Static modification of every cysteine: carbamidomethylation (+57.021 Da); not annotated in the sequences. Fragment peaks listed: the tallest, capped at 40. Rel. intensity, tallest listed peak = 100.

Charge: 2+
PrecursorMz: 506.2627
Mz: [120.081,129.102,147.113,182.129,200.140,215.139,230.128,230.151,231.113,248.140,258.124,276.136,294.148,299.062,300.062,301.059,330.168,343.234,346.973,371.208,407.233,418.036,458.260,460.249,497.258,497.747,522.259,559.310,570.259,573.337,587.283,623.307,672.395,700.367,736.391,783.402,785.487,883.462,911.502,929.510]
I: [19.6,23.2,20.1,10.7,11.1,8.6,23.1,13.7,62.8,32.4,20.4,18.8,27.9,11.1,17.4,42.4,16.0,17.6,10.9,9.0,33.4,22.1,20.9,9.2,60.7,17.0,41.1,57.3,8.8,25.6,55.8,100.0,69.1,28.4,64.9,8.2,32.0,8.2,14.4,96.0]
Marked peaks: 147.113 is y1, 294.148 is y2, 407.233 is y3, 522.259 is y4, 623.307 is y5, 736.391 is y6, 883.462 is y7, 276.136 is b2, 129.102 is y1-H2O, 230.151 is y2-CH4SO, 343.234 is y3-CH4SO, 458.260 is y4-CH4SO, 559.310 is y5-CH4SO, 672.395 is y6-CH4SO, 258.124 is b2-H2O, 371.208 is b3-H2O, 587.283 is b5-H2O, 700.367 is b6-H2O, 248.140 is a2, 497.258 is p-H2O^2+, 497.747 is p-NH3^2+, 215.139 is LT internal, 330.168 is LTD internal, 120.081 is imm(F)
Putative peptide: QFLTDLM(ox)K (firm, 99%)
Monoisotopic mass: 1010.5107 Da
Matched intensity: 66%
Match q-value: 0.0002

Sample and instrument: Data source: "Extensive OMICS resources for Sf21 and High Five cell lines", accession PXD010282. Species listed for the study: Spodoptera frugiperda and Trichoplusia ni. Sample details: strain: High Five; material: cells; extract: tryptic peptides, high pH reversed-phase prefractionated; method: MaxQuant Andromeda peak list, HCD FTMS. Enzyme used for proteolysis: trypsin. Fragment m/z values are singly charged equivalents where a charge could be assigned, and as recorded otherwise.